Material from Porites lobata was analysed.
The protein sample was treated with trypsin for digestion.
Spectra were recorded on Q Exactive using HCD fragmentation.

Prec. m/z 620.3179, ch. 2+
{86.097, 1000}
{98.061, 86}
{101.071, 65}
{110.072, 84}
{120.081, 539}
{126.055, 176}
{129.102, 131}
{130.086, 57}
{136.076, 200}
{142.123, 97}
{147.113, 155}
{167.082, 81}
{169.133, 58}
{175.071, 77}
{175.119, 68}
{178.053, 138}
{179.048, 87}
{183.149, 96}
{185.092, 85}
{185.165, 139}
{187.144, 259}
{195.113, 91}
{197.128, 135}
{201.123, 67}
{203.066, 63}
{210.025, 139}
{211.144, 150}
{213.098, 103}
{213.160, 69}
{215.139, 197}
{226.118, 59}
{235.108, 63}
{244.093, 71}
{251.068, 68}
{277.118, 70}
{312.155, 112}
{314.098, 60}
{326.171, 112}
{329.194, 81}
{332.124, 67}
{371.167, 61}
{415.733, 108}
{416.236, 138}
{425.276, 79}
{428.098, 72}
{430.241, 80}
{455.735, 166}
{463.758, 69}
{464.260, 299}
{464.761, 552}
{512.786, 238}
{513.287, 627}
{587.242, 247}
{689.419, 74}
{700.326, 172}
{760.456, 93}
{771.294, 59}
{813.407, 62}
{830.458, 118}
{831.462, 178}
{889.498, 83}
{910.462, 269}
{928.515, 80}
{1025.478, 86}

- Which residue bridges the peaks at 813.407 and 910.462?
  Observed difference: 97.055. Matching residue: proline (P). Residue mass: 97.053.

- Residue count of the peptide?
  It has 12 residues.

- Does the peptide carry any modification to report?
  Negative.

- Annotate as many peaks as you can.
  213.098 = y2; 371.167 = y4; 587.242 = y6; 700.326 = y7; 813.407 = y8; 910.462 = y9; 455.735 = y9^2; 215.139 = b2; 197.128 = b2-18; 312.155 = b3-18; 187.144 = a2; 326.171 = int. DPL; 86.097 = Imm-L/I; 110.072 = Imm-H

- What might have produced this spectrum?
  * ITDPLISEASHG (fairly high)